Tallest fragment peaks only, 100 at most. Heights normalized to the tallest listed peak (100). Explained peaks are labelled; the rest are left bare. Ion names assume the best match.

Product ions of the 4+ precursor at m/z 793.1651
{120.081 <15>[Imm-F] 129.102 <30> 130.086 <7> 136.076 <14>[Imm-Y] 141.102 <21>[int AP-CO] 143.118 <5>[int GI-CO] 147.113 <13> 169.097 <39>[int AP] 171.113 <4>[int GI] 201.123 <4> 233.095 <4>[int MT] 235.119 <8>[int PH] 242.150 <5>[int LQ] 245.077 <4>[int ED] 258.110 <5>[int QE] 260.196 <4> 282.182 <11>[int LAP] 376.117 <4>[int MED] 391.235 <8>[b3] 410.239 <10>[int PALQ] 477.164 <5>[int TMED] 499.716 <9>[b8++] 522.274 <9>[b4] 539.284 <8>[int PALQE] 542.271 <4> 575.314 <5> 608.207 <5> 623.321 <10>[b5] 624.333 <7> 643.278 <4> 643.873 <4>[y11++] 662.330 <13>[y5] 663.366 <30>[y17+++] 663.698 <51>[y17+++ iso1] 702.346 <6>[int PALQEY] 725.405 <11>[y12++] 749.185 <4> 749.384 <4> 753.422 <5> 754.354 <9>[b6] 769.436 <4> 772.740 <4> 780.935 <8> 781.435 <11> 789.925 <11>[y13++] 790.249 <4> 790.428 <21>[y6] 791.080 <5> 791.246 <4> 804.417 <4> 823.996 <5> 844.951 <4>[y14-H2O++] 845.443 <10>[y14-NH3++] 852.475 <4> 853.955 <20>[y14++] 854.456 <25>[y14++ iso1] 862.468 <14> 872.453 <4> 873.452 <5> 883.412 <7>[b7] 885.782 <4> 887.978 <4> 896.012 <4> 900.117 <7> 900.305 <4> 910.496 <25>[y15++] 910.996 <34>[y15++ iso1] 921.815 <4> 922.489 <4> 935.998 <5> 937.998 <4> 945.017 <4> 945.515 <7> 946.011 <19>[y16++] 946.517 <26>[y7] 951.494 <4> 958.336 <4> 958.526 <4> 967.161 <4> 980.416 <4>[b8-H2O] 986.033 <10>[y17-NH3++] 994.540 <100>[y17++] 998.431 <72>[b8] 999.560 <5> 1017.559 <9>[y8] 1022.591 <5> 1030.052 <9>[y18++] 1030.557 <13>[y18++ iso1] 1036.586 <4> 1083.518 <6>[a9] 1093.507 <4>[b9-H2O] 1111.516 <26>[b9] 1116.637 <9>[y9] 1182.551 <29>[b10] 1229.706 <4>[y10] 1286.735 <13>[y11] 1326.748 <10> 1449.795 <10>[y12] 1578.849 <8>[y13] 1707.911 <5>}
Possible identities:
1. KYVMTMEDLAPALQEYGIVARKPHYFV (0.90)
Precursor mass error: +5.4 ppm | Share of listed intensity explained: 76% | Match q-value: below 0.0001 | Source protein: Transcription initiation factor TFIID subunit 10-like (LOC113492336, A0A7E5VBE4) | Organism: Trichoplusia ni

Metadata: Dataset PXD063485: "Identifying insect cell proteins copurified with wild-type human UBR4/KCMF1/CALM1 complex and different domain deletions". Sample source (organism): Trichoplusia ni. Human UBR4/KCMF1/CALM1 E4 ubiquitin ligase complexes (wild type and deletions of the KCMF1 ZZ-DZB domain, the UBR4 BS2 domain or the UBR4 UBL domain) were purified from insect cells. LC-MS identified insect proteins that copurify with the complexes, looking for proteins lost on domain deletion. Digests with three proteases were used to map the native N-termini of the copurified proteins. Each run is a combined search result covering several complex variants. Sample details: strain: High Five cells; material: purified recombinant human UBR4/KCMF1/CALM1 complex with copurified insect proteins; extract: HisTrap affinity and size-exclusion purification. Enzymatic digestion was performed using trypsin. Mass spectrometer Orbitrap Exploris 480, fragmentation HCD.